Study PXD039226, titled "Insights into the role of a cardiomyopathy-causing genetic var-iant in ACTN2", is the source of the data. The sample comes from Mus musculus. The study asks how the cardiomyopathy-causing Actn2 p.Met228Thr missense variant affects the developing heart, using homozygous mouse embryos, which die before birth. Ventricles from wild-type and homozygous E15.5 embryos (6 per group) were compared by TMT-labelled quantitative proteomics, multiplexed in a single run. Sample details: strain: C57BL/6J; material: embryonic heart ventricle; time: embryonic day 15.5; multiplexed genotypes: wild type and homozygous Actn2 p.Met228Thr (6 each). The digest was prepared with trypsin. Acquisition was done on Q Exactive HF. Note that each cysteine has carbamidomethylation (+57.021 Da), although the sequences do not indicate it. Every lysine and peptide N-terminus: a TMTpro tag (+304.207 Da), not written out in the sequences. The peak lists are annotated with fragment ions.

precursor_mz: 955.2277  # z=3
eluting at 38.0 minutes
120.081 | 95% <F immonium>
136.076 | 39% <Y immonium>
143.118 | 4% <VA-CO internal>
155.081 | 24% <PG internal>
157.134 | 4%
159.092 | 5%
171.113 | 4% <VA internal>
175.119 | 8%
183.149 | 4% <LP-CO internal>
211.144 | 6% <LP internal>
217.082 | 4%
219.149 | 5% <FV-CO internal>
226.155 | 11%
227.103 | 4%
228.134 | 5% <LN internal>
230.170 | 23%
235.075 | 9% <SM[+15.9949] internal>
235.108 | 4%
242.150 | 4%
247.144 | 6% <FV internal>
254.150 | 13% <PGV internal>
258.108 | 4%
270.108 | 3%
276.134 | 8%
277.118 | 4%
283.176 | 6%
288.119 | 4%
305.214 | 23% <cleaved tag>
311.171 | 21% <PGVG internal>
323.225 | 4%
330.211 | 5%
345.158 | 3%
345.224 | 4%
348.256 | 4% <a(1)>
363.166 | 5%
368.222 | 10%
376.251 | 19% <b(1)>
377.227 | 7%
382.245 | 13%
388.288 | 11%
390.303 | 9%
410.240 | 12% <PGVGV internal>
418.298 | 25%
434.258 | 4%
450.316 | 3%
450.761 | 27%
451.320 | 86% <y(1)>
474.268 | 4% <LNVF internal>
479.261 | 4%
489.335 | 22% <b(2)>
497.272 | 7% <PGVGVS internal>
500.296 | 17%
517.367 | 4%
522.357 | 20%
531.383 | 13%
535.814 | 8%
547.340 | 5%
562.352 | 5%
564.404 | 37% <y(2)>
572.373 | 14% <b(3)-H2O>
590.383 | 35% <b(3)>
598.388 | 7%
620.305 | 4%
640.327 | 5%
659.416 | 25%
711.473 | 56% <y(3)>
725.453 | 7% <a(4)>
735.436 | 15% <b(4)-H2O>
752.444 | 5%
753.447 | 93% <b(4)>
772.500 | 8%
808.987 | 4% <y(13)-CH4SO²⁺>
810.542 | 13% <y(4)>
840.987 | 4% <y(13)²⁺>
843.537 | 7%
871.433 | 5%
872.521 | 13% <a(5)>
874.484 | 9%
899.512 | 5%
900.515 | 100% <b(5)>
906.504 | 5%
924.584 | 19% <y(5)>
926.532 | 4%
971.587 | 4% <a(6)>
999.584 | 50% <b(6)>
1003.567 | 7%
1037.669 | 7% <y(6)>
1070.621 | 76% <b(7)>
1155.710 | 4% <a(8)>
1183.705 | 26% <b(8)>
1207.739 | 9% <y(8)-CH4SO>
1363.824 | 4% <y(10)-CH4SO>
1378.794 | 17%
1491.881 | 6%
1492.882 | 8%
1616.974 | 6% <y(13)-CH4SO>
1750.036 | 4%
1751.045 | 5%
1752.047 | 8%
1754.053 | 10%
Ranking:
1. ALTYFVALPGVGVSM[+15.9949]LNVFLK, fairly confident
Mods: oxidation on M15
Calculated monoisotopic mass: 2862.6578 Da
Backbone bonds with an ion: 14 of 20
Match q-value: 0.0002
Species: Mus musculus
Measured neutral mass: 2862.661 Da
Residues whose order the peaks leave open: P9-M15